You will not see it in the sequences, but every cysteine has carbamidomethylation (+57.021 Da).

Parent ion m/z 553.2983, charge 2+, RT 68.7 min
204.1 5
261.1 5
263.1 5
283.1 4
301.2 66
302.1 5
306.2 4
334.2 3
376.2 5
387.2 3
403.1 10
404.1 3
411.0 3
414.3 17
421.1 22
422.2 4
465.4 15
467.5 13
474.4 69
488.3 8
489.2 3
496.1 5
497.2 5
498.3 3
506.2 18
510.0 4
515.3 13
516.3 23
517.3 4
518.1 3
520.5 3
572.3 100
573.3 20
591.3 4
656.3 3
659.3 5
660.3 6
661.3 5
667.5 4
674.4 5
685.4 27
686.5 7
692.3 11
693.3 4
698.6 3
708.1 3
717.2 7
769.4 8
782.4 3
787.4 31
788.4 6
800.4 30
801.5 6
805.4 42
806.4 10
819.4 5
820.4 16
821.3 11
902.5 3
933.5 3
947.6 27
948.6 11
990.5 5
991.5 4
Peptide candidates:
1. SAFDIGTLPGK	0.99
Mods: none; Molecular formula: C50H80N12O16; Monoisotopic mass: 1104.5815 Da; Explained intensity: 79%; Organism: Mesomycoplasma hyopneumoniae; Neutral mass: 1104.582 Da; Order not shown by the fragments: S1-A2, G10-K11
Assigned peaks: {"y2": 204.1, "y3": 301.2, "y4": 414.3, "y5": 515.3, "y6": 572.3, "y7": 685.4, "y8": 800.4, "y9": 947.6, "y9(2+)": 474.4, "b3": 306.2, "b4": 421.1, "b6": 591.3, "b7": 692.3, "b8": 805.4, "b9": 902.5, "y3-H2O": 283.1, "y8-H2O": 782.4, "y9-H2O(2+)": 465.4, "b4-H2O": 403.1, "b5-H2O": 516.3, "b7-H2O": 674.4, "b8-H2O": 787.4, "a5": 506.2, "b4-H2O+i": 404.1, "b4+i": 422.2, "b5-H2O+i": 517.3, "y6+i": 573.3, "y7+i": 686.5, "b7+i": 693.3, "b8-H2O+i": 788.4, "y8+i": 801.5, "b8+i": 806.4, "y9+i": 948.6}

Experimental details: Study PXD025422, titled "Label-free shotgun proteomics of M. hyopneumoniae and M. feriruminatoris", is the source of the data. The study covers Mesomycoplasma hyopneumoniae 232 and Mycoplasma feriruminatoris. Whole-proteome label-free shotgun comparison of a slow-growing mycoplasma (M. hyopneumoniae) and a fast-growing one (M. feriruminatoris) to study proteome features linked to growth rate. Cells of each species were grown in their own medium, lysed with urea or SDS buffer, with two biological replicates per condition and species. Experimental condition: strain: 232; material: cells; medium: Hayflick medium without glucose with 0.5% sodium pyruvate; time: 48 h growth. The protein sample was treated with trypsin for digestion. The mass spectrometer used was LTQ Orbitrap Velos, with CID as the fragmentation method. Fragments were measured at unit resolution, so match them within 0.5 m/z.